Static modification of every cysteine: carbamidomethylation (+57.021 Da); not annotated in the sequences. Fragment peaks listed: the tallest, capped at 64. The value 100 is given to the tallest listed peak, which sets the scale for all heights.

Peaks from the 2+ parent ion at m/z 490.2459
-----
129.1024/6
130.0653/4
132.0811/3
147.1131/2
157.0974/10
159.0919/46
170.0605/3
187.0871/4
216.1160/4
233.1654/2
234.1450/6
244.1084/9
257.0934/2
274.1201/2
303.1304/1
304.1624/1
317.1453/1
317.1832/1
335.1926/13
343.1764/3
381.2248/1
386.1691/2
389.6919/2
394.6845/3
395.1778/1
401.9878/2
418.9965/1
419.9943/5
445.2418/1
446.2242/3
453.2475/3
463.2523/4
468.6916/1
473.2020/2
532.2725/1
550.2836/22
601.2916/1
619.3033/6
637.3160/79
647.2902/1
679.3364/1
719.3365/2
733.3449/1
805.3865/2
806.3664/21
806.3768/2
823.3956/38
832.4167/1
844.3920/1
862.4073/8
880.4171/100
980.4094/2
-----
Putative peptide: VGWSSQTSK (secure, 99%)
Mods: none
Chemical formula: C42H66N12O15
Theoretical neutral mass: 978.4771 Da
Explained intensity: 87%
Bonds covered: 8 of 8
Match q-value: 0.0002
Protein match: ATP-dependent RNA helicase (LOC113502953, A0A7E5WII5)
Measured neutral mass: 978.477 Da
Order not shown by the fragments: none
Peak annotations:
129.1024 → a2
147.1131 → y1
157.0974 → b2
159.0919 → imm. W
234.1450 → y2
244.1084 → int GW
274.1201 → int WS
303.1304 → int SSQ
317.1453 → int SQT
317.1832 → y3-H2O
335.1926 → y3
343.1764 → b3
445.2418 → y4-H2O
446.2242 → y4-NH3
463.2523 → y4
532.2725 → y5-H2O
550.2836 → y5
619.3033 → y6-H2O
637.3160 → y6
805.3865 → y7-H2O
806.3664 → y7-NH3
823.3956 → y7
862.4073 → y8-H2O
880.4171 → y8

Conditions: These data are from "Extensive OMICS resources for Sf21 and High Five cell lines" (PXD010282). The study covers Spodoptera frugiperda and Trichoplusia ni. Digestion enzyme: trypsin. The peak lists were processed by MaxQuant, which moves fragments of known charge to their 1+ m/z.